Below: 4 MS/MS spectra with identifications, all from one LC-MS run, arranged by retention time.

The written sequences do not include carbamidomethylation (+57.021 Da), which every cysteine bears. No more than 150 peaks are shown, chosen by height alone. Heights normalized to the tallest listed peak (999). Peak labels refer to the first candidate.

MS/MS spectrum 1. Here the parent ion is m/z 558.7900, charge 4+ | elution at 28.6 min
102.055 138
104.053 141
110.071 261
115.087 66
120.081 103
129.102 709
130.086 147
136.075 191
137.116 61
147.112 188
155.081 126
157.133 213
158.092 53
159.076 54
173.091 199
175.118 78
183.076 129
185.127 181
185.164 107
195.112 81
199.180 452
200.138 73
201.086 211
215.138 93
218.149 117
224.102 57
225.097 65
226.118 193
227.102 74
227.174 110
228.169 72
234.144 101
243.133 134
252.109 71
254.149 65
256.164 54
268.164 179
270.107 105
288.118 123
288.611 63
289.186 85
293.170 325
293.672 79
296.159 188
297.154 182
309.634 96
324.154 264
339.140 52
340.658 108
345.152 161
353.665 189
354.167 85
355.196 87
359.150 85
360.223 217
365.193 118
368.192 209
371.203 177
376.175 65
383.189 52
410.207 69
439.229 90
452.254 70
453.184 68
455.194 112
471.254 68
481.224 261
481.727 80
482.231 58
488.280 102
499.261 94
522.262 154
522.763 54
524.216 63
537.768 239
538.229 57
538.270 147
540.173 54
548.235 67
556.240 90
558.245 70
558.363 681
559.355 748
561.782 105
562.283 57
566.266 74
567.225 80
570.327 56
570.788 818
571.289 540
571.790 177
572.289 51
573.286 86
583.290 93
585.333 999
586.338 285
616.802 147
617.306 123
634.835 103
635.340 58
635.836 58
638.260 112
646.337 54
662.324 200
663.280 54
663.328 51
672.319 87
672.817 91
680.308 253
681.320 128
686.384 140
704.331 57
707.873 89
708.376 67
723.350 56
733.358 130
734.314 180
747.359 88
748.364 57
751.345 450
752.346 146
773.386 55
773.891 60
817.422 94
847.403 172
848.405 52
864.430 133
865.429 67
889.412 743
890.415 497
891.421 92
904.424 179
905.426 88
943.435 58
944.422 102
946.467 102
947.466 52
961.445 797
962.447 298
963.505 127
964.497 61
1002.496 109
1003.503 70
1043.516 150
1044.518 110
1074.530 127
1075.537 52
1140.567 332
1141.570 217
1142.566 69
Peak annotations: 102.055: imm E | 104.053: imm M | 110.071: imm H | 129.102: y1-H2O | 130.086: y1-NH3 | 147.112: y1 | 200.138: a2 | 218.149: y2 | 289.186: y3 | 293.170: y6²⁺ | 293.672: y6²⁺ 13C | 297.154: int PQA | 324.154: int PPE | 339.140: int NHS | 340.658: b6²⁺ | 360.223: y4 | 365.193: b3 | 368.192: int PQAA | 376.175: b7²⁺ | 439.229: int PQAAA | 453.184: int NHSN | 455.194: int PPEM | 471.254: y5-NH3 | 488.280: y5 | 522.262: y10²⁺ | 522.763: y10²⁺ 13C | 538.270: a5 | 556.240: int PPEMT | 561.782: y11-H2O²⁺ | 562.283: y11-H2O²⁺ 13C | 566.266: b5 | 570.788: y11²⁺ | 571.289: y11²⁺ 13C | 571.790: y11²⁺ 13C2 | 572.289: y11²⁺ 13C3 | 585.333: y6 | 586.338: y6 13C | 634.835: y12²⁺ | 635.340: y12²⁺ 13C | 635.836: y12²⁺ 13C2 | 663.280: b6-NH3 | 680.308: b6 | 686.384: y7 | 707.873: b13²⁺ | 708.376: b13²⁺ 13C | 723.350: a7 | 734.314: b7-NH3 | 751.345: b7 | 752.346: b7 13C | 773.386: b14²⁺ | 773.891: b14²⁺ 13C | 817.422: y8 | 847.403: b8-NH3 | 848.405: b8-NH3 13C | 864.430: b8 | 865.429: b8 13C | 946.467: y9 | 947.466: y9 13C | 963.505: b9 | 1043.516: y10 | 1044.518: y10 13C | 1140.567: y11 | 1141.570: y11 13C | 1142.566: y11 13C2
Candidates:
* INHSNNAIVKPPEMTPQAAAK with an M+1 precursor | 90%

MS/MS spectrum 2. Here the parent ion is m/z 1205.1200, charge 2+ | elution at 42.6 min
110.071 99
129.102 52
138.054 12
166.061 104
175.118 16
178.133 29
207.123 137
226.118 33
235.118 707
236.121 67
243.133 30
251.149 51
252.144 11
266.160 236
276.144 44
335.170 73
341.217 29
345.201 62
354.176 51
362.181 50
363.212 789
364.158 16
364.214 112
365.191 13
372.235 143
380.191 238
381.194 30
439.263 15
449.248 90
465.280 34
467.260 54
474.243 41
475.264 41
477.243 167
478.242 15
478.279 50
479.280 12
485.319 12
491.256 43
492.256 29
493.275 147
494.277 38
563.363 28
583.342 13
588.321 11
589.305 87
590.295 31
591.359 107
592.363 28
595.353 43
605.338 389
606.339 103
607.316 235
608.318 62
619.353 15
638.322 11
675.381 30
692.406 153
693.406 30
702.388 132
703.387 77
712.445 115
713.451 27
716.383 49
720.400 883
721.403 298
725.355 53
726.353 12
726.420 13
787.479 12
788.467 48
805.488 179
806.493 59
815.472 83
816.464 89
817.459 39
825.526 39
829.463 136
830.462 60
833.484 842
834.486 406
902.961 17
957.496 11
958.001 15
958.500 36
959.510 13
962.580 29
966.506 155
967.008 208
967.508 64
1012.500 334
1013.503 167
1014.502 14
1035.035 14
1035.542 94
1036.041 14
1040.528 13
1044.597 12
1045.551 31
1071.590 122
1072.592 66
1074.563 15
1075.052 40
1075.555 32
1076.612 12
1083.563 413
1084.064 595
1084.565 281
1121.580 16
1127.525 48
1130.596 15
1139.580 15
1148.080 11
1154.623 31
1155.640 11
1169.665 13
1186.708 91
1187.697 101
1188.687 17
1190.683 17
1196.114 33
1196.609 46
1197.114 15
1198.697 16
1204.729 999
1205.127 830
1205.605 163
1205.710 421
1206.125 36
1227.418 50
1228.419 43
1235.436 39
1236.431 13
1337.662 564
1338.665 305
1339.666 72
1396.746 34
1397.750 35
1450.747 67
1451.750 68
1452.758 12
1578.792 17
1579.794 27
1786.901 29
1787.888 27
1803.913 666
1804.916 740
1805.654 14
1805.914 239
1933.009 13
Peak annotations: 110.071: imm H | 175.118: y1 | 243.133: b2 | 354.176: int PQQ | 363.212: int PHK | 364.158: int EPH | 364.214: int PHK 13C | 449.248: a4 | 467.260: int PQQI | 477.243: b4 | 491.256: y5 | 492.256: int EPHK | 588.321: int PHKPQ | 605.338: b5 | 606.339: b5 13C | 638.322: y6 | 702.388: b6 | 703.387: b6 13C | 716.383: int PHKPQQ | 725.355: y7 | 726.353: y7 13C | 957.496: y18-H2O²⁺ | 958.001: y18-NH3²⁺ | 958.500: b8 | 959.510: b8 13C | 966.506: y18²⁺ | 967.008: y18²⁺ 13C | 967.508: y18²⁺ 13C2 | 1012.500: y10 | 1013.503: y10 13C | 1014.502: y10 13C2 | 1035.035: y19²⁺ | 1035.542: y19²⁺ 13C | 1036.041: y19²⁺ 13C2 | 1071.590: b9 | 1072.592: b9 13C | 1074.563: y20-H2O²⁺ | 1075.052: y20-NH3²⁺ | 1075.555: y20-NH3²⁺ 13C | 1083.563: y20²⁺ | 1084.064: y20²⁺ 13C | 1084.565: y20²⁺ 13C2 | 1127.525: y11 | 1139.580: y21-NH3²⁺ | 1148.080: y21²⁺ | 1196.114: prec-NH3²⁺ | 1196.609: prec-NH3²⁺ 13C | 1197.114: prec-NH3²⁺ 13C2 | 1337.662: y13 | 1338.665: y13 13C | 1339.666: y13 13C2 | 1396.746: b12 | 1397.750: b12 13C | 1450.747: y14 | 1451.750: y14 13C | 1452.758: y14 13C2 | 1578.792: y15 | 1579.794: y15 13C | 1786.901: y17-NH3 | 1803.913: y17 | 1804.916: y17 13C | 1805.914: y17 13C2
Candidates:
* LEPHKPQQIPIDSTVSFGASTR with an M+1 precursor | 90%

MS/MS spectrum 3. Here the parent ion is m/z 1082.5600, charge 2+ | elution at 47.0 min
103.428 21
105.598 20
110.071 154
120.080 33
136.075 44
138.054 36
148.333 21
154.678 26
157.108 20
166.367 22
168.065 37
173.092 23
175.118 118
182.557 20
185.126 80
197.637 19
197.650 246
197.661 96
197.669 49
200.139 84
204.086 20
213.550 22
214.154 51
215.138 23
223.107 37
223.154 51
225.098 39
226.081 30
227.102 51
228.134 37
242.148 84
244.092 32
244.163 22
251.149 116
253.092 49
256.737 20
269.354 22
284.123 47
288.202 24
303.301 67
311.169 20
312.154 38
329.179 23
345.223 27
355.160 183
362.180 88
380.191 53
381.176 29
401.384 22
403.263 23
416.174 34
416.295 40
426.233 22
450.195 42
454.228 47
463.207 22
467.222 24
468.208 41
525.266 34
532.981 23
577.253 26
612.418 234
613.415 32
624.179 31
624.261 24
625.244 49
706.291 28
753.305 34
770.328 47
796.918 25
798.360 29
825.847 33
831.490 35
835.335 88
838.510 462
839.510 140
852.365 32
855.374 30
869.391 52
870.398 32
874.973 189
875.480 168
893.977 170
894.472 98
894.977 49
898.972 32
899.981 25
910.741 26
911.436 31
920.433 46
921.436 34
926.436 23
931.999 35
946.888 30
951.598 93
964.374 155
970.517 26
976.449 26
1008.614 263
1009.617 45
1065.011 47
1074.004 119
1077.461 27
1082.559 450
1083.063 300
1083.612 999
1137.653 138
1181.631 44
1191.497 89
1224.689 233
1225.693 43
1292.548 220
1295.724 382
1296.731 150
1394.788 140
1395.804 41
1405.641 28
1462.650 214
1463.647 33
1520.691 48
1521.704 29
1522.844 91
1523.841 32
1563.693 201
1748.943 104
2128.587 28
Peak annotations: 173.092: b2 | 284.123: b3-H2O | 355.160: int PEQ | 416.174: b4 | 416.295: y3 | 454.228: int PEQV | 525.266: int PEQVA | 612.418: y5 | 624.261: b6-H2O | 625.244: b6-NH3 | 753.305: b7-NH3 | 770.328: b7 | 838.510: y7 | 839.510: y7 13C | 852.365: b8-NH3 | 869.391: b8 | 870.398: b8 13C | 874.973: y16²⁺ | 875.480: y16²⁺ 13C | 931.999: y17²⁺ | 951.598: y8 | 1008.614: y9 | 1009.617: y9 13C | 1082.559: prec²⁺ | 1083.063: prec²⁺ 13C | 1137.653: y10 | 1224.689: y11 | 1225.693: y11 13C | 1295.724: y12 | 1296.731: y12 13C | 1394.788: y13 | 1405.641: b14-H2O | 1522.844: y14 | 1523.841: y14 13C | 1748.943: y16
Candidates:
* ATENPEQVASEGLPEPVLRK | 99%

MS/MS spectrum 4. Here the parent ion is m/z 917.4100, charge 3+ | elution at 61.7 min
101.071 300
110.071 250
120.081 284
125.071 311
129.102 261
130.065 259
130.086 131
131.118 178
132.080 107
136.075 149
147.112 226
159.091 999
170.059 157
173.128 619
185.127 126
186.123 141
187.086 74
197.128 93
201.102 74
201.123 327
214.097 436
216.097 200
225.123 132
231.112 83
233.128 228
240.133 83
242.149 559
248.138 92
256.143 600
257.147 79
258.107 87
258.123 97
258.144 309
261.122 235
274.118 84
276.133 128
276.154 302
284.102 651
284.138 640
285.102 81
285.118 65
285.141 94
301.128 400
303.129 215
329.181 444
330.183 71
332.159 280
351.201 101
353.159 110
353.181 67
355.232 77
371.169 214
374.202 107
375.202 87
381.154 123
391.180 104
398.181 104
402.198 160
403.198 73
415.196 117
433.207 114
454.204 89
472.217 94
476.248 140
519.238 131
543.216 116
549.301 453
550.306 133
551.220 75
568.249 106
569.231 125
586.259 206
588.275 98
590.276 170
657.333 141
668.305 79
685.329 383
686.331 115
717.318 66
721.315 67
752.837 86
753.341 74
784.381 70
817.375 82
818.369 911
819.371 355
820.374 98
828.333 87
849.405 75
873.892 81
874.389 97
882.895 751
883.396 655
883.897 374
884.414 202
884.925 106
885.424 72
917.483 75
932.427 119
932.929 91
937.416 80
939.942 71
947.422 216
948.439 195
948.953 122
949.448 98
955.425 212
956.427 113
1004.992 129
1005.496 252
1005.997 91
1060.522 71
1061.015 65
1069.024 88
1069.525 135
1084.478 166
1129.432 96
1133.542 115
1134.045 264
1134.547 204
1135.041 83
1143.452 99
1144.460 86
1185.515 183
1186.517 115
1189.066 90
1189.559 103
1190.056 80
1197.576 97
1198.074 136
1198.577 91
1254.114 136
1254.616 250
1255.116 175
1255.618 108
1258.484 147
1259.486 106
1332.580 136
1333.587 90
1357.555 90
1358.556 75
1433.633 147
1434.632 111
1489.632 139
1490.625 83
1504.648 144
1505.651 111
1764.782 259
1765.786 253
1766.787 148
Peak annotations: 110.071: imm H | 120.081: imm F | 129.102: y1-H2O | 130.086: y1-NH3 | 136.075: imm Y | 147.112: y1 | 159.091: imm W | 187.086: y3-H2O²⁺ | 258.144: y2-H2O | 276.154: y2 | 284.102: b2-NH3 | 285.102: b2-NH3 13C | 301.128: b2 | 332.159: int PYA | 353.159: int PWS-H2O | 371.169: int PWS | 381.154: b3-NH3 | 391.180: y3 | 398.181: b3 | 433.207: int PYAT | 472.217: int PWST | 519.238: y5 | 590.276: y6 | 717.318: y13²⁺ | 721.315: y7 | 752.837: y14²⁺ | 753.341: y14²⁺ 13C | 818.369: y8 | 819.371: y8 13C | 820.374: y8 13C2 | 873.892: y16-H2O²⁺ | 874.389: y16-NH3²⁺ | 882.895: y16²⁺ | 883.396: y16²⁺ 13C | 883.897: y16²⁺ 13C2 | 932.427: y17²⁺ | 932.929: y17²⁺ 13C | 937.416: y9-H2O | 955.425: y9 | 956.427: y9 13C | 1084.478: y10 | 1185.515: y11 | 1186.517: y11 13C | 1332.580: y12 | 1333.587: y12 13C | 1433.633: y13 | 1434.632: y13 13C | 1764.782: y16 | 1765.786: y16 13C | 1766.787: y16 13C2
Candidates:
* WNPWSTN[Deamidated]VPYATFTEHPMAGADEK | 85%
* WNPWSTNVPYATFTEHPMAGADEK with an M+1 precursor | 15%
The 1 Da shift has two readings: isotope or deamidation.

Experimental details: Species of origin: Homo sapiens. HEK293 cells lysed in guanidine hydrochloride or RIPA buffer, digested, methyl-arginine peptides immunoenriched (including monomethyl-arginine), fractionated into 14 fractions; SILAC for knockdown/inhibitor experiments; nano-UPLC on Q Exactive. Sample details: strain: HEK293; material: cells; extract: total proteome; method: SILAC labelling; fraction: 14. Protease: trypsin. These are HCD spectra.